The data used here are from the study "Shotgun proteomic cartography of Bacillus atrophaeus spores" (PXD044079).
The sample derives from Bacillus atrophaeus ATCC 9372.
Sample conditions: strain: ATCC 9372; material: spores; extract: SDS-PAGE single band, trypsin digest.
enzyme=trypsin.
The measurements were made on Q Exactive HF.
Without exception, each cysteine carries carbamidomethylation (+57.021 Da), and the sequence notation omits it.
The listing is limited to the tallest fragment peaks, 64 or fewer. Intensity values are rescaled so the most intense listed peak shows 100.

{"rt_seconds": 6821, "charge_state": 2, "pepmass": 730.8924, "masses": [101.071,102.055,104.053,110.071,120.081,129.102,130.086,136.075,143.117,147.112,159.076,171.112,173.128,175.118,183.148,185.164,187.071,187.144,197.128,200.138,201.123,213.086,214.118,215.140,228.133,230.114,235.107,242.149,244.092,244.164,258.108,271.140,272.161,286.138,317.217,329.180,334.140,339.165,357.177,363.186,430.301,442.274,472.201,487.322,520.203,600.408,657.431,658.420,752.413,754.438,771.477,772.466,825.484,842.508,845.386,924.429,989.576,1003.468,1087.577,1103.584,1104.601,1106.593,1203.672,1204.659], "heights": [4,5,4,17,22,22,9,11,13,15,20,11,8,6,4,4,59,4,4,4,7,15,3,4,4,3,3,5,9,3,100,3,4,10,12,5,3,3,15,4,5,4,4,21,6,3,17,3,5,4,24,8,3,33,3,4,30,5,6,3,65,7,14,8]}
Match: DAAVDFANGLGLGLK, 99%
Formula: C65H105N17O21
Theoretical neutral mass: 1459.7671 Da
Precursor error: +2.2 ppm
Matched intensity: 75%
Fragment matches: imm. F at 120.081; y1-18 at 129.102; y1-17 at 130.086; AV-28 internal at 143.117; y1 at 147.112; a2 at 159.076; AV internal at 171.112; b2 at 187.071; GLG internal at 228.133; a3 at 230.114; AAV internal at 242.149; b3 at 258.108; AVD internal at 286.138; y3 at 317.217; a4 at 329.180; DFA internal at 334.140; b4-18 at 339.165; b4 at 357.177; y4 at 430.301; b5 at 472.201; y5 at 487.322; y6 at 600.408; y7 at 657.431; y8-17 at 754.438; y8 at 771.477; y9-17 at 825.484; y9 at 842.508; y10 at 989.576; y11-17 at 1087.577; y11 at 1104.601; y12 at 1203.672